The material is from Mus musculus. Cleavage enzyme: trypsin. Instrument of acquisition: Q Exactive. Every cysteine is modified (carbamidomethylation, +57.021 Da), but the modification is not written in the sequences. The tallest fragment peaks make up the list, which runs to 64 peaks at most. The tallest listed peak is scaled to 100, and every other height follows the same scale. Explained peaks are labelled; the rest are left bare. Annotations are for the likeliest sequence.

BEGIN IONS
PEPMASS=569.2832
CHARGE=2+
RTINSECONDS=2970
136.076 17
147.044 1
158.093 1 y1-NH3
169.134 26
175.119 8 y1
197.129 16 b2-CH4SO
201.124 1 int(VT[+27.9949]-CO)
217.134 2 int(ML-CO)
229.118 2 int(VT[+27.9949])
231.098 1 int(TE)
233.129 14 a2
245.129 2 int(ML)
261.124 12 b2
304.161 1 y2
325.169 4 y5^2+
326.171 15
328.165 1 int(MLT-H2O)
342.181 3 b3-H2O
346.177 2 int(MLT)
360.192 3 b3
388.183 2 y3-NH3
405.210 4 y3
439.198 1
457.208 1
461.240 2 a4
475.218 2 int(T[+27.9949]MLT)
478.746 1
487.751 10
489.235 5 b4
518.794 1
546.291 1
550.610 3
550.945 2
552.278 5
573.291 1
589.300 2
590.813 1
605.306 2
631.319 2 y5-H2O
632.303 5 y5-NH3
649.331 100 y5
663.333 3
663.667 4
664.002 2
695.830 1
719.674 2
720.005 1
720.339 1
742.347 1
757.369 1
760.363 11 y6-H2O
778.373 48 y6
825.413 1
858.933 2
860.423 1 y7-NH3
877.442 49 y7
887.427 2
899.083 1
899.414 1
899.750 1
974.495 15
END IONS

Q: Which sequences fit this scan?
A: LM[+15.9949]VT[+27.9949]MLTER (confidence 90%)

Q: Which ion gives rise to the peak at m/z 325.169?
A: That peak, m/z 325.169, is y5^2+: the last 5 residues (MLTER), charge 2+.

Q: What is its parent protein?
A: Liprin-alpha-3 (Ppfia3, P60469), residues 31 to 39.

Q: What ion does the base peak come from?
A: The signal at m/z 649.331 is annotated y5: the last 5 residues (MLTER), charge 1+.

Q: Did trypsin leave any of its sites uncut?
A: No missed cleavages.